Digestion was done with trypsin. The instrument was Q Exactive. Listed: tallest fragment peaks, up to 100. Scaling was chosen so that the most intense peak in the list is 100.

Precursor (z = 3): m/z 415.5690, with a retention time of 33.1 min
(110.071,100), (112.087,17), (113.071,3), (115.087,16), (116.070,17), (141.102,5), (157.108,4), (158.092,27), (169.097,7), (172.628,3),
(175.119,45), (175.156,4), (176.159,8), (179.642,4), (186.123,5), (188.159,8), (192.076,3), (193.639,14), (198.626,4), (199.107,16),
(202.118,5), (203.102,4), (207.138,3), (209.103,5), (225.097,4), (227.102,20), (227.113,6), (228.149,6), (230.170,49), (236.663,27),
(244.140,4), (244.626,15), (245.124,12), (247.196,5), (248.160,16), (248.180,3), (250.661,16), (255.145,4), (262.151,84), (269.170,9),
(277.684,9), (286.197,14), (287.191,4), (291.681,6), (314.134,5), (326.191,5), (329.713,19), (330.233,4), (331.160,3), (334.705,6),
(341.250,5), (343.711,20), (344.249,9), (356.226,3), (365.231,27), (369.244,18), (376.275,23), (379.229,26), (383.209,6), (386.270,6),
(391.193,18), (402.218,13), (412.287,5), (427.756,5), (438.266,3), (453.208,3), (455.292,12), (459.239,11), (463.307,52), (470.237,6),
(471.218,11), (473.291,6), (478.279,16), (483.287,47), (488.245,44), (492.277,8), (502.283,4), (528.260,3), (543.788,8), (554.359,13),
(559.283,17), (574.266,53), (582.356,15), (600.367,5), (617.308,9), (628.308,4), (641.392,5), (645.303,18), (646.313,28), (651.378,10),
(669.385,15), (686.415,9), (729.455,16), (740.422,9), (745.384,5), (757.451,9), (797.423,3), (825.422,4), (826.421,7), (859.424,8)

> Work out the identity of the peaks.
* 175.119 = y_1
* 262.151 = y_2
* 391.193 = y_3
* 488.245 = y_4
* 244.626 = y_4(2+)
* 559.283 = y_5
* 646.313 = y_6
* 745.384 = y_7
* 859.424 = y_8
* 386.270 = b_1
* 193.639 = b_1(2+)
* 250.661 = b_2(2+)
* 686.415 = b_4
* 343.711 = b_4(2+)
* 757.451 = b_5
* 379.229 = b_5(2+)
* 427.756 = b_6(2+)
* 492.277 = b_7(2+)
* 157.108 = y_1-H2O
* 158.092 = y_1-NH3
* 244.140 = y_2-H2O
* 245.124 = y_2-NH3
* 470.237 = y_4-H2O
* 471.218 = y_4-NH3
* 628.308 = y_6-H2O
* 483.287 = b_2-NH3
* 582.356 = b_3-NH3
* 291.681 = b_3-NH3(2+)
* 669.385 = b_4-NH3
* 334.705 = b_4-H2O(2+)
* 740.422 = b_5-NH3
* 729.455 = a_5
* 314.134 = int. PES
* 112.087 = imm R-NH3
* 230.170 = cleaved tag

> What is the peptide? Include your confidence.
[+229.1629]-RNVSAPESR (prob. 0.99)